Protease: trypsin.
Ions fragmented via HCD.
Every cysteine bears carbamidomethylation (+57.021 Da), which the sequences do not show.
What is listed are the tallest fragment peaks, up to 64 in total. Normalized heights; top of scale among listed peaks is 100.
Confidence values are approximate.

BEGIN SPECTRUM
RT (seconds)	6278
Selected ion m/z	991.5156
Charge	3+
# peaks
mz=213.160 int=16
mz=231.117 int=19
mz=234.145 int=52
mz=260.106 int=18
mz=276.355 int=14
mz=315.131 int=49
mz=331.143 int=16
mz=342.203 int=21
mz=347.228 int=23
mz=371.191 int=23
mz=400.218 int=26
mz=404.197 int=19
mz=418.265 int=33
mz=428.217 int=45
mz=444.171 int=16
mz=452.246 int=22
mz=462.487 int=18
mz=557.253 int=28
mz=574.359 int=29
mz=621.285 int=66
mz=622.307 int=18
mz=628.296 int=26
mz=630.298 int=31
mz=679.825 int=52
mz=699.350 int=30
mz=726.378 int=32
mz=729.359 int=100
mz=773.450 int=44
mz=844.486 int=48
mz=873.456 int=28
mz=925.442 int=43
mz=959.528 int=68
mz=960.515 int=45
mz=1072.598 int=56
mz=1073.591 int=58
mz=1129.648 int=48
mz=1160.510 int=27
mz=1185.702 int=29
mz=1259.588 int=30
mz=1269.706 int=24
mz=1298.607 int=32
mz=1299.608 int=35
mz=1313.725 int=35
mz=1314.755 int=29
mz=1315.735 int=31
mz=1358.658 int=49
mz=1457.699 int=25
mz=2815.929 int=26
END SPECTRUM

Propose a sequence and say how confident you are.
AQDIEAGDGTTTVVVMAGALLDAAQNLLSK
Probability: 99%

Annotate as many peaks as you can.
231.12 = int(VM); 234.15 = y2; 260.11 = int(MAG); 315.13 = b3; 331.14 = int(MAGA); 342.20 = int(LLD); 347.23 = y3; 371.19 = int(IEAG); 400.22 = a4; 428.22 = b4; 557.25 = b5; 574.36 = y5; 628.30 = b6; 773.45 = y7; 844.49 = y8; 959.53 = y9; 1072.60 = y10; 1160.51 = b12; 1185.70 = y11; 1259.59 = b13; 1313.73 = y13; 1358.66 = b14; 1457.70 = b15

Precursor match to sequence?
Error +2.6 ppm vs. calculated m/z 991.5130.

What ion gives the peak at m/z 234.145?
The ion observed at m/z 234.145 is y2. It represents the last 2 residues (SK), charge 1+.